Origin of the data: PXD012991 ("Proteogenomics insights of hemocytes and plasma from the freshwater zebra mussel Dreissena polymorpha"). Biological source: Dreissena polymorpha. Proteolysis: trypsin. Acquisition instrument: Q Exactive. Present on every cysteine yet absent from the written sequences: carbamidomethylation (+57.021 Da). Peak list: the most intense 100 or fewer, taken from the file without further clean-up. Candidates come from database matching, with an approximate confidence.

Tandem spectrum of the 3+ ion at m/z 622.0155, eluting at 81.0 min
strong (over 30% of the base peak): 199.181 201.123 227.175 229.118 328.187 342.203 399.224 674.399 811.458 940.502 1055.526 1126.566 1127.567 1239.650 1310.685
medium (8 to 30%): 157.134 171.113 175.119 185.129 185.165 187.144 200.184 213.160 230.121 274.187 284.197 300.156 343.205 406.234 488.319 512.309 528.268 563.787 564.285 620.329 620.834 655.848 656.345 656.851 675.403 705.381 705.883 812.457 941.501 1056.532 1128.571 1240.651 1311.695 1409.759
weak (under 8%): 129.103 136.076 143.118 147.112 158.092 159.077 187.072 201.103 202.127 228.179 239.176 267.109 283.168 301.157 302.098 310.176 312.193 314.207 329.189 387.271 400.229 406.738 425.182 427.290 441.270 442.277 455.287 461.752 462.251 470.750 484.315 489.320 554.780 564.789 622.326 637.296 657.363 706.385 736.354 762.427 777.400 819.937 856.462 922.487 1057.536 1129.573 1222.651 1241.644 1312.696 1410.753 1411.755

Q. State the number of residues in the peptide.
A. Peptide length = 16 residues.

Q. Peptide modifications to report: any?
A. Modifications to report: none.

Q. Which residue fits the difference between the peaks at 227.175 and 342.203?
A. The distance between the peaks is 115.028, which fits the residue mass of aspartate (D), 115.027.

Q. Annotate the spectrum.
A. 175.119: y1 +R; 274.187: y2 +V; 387.271: y3 +I; 488.319: y4 +T; 674.399: y5 +W; 811.458: y6 +H; 406.234: y6(2+); 940.502: y7 +E; 470.750: y7(2+); 1055.526: y8 +D; 528.268: y8(2+); 1126.566: y9 +A; 563.787: y9(2+); 1239.650: y10 +I; 620.329: y10(2+); 1310.685: y11 +A; 655.848: y11(2+); 1409.759: y12 +V; 705.381: y12(2+); 227.175: b2 +IL; 342.203: b3 +D; 455.287: b4 +I; 158.092: y1-NH3; 922.487: y7-H2O; 461.752: y7-H2O(2+); 554.780: y9-H2O(2+); 199.181: a2; 314.207: a3; 427.290: a4; 143.118: internal VA-CO; 157.134: internal AI-CO; 159.077: internal AD-CO; 171.113: internal VA; 185.129: internal AI; 185.165: internal IV-CO; 187.072: internal AD; 201.123: internal LD-CO; 213.160: internal IV; 229.118: internal LD; 267.109: internal EH; 284.197: internal IVA; 300.156: internal IAD; 328.187: internal DIV; 399.224: internal DIVA; 441.270: internal LDIV; 200.184: a2 isotope; 202.127: internal LD-CO isotope; 228.179: b2 isotope; 230.121: internal LD isotope; 301.157: internal IAD isotope; 329.189: internal DIV isotope; 343.205: b3 isotope; 400.229: internal DIVA isotope; 406.738: y6(2+) isotope; 442.277: internal LDIV isotope; 462.251: y7-H2O(2+) isotope; 489.320: y4 isotope; 564.285: y9(2+) isotope; 564.789: y9(2+) 2nd isotope; 620.834: y10(2+) isotope; 656.345: y11(2+) isotope; 656.851: y11(2+) 2nd isotope; 675.403: y5 isotope; 705.883: y12(2+) isotope; 706.385: y12(2+) 2nd isotope; 812.457: y6 isotope; 941.501: y7 isotope; 1056.532: y8 isotope; 1057.536: y8 2nd isotope; 1127.567: y9 isotope; 1128.571: y9 2nd isotope; 1129.573: y9 3rd isotope; 1240.651: y10 isotope; 1241.644: y10 2nd isotope; 1311.695: y11 isotope; 1312.696: y11 2nd isotope; 1410.753: y12 isotope; 1411.755: y12 2nd isotope

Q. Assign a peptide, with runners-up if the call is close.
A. ILDIVAIADEHWTIVR
Match confidence: 0.99

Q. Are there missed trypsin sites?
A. It has none.

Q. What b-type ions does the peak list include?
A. b2, b3 and b4.

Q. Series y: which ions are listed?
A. y1, y2, y3, y4, y5, y6, y7, y8, y9, y10, y11 and y12.

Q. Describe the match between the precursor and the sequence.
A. Expected m/z 622.0158; deviation -0.4 ppm.